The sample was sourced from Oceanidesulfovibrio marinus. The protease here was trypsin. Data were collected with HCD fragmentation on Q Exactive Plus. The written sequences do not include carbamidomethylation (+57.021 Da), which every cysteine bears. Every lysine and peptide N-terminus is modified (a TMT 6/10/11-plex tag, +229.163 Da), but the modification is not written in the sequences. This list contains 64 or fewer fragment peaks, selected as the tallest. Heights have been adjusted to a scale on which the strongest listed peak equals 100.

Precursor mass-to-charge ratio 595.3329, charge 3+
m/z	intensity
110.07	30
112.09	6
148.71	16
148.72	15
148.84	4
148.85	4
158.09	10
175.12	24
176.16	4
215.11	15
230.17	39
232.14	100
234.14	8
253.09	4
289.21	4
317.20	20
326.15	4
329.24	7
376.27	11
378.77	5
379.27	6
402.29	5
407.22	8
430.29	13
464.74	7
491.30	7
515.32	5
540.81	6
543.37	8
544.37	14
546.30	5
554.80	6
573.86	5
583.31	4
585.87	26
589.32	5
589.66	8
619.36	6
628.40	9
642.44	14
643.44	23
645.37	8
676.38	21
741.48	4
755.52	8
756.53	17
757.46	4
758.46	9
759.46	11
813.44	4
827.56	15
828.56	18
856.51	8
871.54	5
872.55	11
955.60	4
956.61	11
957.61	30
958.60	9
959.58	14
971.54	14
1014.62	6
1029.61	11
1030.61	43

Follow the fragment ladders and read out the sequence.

At charge 3+, a precursor m/z of 595.3329 gives a neutral mass of 1782.977 Da.

y series, C-terminal end first, starting from the mass of water plus a proton (19.018):
y1 376.27: +357.25 = K(+229.16)
y2 491.30: +115.03 = D
y3 619.36: +128.06 = Q
y4 676.38: +57.02 = G
y5 813.44: +137.06 = H
Difference between MH+ and the last y ion: 970.54 = a stretch of undetermined residues

Series: b; read from: N-terminus; start: a proton (1.007):
b1 329.24: +328.23 = V with the terminal +229.16
b2 515.32: +186.08 = W
b3 628.40: +113.08 = L/I
b4 741.48: +113.08 = L/I
b5 856.51: +115.03 = D
b6 971.54: +115.03 = D

The peptide in the match is VWILDDHGQDK, at 1782.967 Da by calculation. The mass differences alone cannot distinguish L from I.

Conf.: 99%
Peak annotations: 110.07 = imm(H) | 230.17 = tag ion | 329.24 = b1 | 376.27 = y1 | 407.22 = y5++ | 464.74 = y6++ | 491.30 = y2 | 515.32 = b2 | 554.80 = b7++ | 583.31 = b8++ | 589.32 = parent-H2O+++ | 589.66 = parent-H2O+++ iso1 | 619.36 = y3 | 628.40 = b3 | 676.38 = y4 | 741.48 = b4 | 813.44 = y5 | 856.51 = b5 | 971.54 = b6
Looks chimeric with: SIIVLAEGR (2+, m/z 593.87): 175.12 = y1 | 232.14 = y2 | 430.29 = b2 | 543.37 = b3 | 642.44 = b4 | 755.52 = b5 | 757.46 = y7 | 955.60 = b7